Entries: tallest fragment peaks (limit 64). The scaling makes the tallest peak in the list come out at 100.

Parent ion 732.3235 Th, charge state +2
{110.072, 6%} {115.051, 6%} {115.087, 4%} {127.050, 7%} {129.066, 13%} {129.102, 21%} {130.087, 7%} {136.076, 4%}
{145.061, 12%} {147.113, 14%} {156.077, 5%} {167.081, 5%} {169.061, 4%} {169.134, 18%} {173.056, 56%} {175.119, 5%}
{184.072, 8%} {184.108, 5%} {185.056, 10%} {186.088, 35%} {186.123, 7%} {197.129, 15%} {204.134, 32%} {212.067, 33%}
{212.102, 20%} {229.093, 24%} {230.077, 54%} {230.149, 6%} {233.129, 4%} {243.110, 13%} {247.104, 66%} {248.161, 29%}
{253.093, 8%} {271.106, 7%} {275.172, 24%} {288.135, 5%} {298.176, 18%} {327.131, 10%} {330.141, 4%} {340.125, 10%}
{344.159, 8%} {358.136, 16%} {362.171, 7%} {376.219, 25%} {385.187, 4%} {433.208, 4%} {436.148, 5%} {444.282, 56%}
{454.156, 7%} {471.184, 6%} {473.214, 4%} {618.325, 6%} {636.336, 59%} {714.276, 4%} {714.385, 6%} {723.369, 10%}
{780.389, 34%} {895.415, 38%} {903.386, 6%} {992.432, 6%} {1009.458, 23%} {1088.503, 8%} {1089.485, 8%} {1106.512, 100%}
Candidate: DGGQPNN(deam)GSPYTAGK, secure, 98%
Mods: deamidation on N7 | Molecular formula: C60H90N18O25 | Calculated mass: 1462.6325 Da | Error: -0.0 ppm | Explained intensity: 68% | Backbone bonds with an ion: 12 of 14 | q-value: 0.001 | Neutral mass: 1462.632 Da | Stretches of unproven order: D1-G2, P10-Y11
Peak assignments: int(GG) at 115.051 | int(AG) at 129.066 | y1-H2O at 129.102 | y1-NH3 at 130.087 | immonium Y at 136.076 | a2 at 145.061 | y1 at 147.113 | b2 at 173.056 | int(PN-CO) at 184.108 | int(GQ) at 186.088 | y2-H2O at 186.123 | y2 at 204.134 | b3-H2O at 212.067 | int(PN) at 212.102 | b3 at 230.077 | int(GGQ) at 243.110 | y3 at 275.172 | int(PNN(deam)) at 327.131 | a4 at 330.141 | b4-H2O at 340.125 | int(PYT-H2O) at 344.159 | b4 at 358.136 | int(PYT) at 362.171 | y4 at 376.219 | int(PYTA) at 433.208 | int(PNN(deam)GS) at 471.184 | y6-H2O at 618.325 | y6 at 636.336 | y7 at 723.369 | y8 at 780.389 | y9 at 895.415 | y10-NH3 at 992.432 | y10 at 1009.458 | y11-H2O at 1088.503 | y11-NH3 at 1089.485 | y11 at 1106.512

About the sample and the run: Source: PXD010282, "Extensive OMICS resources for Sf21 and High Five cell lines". The study covers Spodoptera frugiperda and Trichoplusia ni. Recorded for this sample: strain: Sf21; material: cells; extract: tryptic peptides, high pH reversed-phase prefractionated; method: MaxQuant Andromeda peak list, HCD FTMS. The sample was digested using trypsin. Note that fragments of known charge are reported as if singly charged.